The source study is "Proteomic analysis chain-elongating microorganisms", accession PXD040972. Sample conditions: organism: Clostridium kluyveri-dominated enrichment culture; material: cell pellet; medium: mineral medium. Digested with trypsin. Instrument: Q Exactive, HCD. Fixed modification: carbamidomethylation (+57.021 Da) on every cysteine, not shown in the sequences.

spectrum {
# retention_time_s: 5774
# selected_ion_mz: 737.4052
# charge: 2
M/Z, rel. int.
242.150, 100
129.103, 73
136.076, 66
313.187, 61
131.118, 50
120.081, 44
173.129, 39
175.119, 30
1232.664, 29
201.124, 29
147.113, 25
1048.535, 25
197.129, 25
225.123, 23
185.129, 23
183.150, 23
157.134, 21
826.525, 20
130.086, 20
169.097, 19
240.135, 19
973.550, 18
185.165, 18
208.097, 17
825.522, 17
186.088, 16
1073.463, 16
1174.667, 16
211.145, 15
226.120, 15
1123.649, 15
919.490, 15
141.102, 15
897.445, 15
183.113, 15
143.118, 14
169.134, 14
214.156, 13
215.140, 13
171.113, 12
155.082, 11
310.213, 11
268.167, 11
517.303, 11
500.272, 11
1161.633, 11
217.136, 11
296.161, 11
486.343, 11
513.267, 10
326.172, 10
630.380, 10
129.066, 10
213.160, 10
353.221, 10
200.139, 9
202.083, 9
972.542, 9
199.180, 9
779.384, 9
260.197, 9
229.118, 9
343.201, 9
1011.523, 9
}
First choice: LQAIESAMLQIEK
Probability: 98%
Alternatives: -
Calculated mass: 1472.7909 Da; Precursor error: +3.4 ppm; Bond coverage: 7 of 12; Order not shown by the fragments: L1-Q2, S6-M8, Q10-E12
Ion assignments:
129.103  y1-H2O
130.086  y1-NH3
147.113  y1
214.156  a2
225.123  b2-NH3
242.150  b2
296.161  b3-NH3
313.187  b3
500.272  y4-NH3
517.303  y4
630.380  y5
919.490  y8
1048.535  y9
1161.633  y10
1232.664  y11